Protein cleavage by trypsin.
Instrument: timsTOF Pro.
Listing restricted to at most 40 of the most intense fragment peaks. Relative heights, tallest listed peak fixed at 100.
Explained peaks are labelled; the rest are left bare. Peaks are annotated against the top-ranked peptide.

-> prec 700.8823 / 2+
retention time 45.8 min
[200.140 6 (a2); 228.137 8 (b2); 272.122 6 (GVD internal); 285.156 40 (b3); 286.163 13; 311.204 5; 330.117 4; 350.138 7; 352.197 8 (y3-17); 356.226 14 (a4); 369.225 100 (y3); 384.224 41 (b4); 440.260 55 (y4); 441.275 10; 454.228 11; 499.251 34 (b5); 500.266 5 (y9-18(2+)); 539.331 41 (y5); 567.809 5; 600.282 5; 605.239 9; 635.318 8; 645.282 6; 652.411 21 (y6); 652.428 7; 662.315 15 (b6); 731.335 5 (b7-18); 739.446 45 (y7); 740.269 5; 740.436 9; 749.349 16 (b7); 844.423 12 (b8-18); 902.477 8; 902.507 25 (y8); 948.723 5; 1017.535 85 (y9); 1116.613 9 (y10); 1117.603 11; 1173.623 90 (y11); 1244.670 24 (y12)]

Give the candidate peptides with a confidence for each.
(cam)-VAGVDYSLVAPPR
Confidence in the match: fairly confident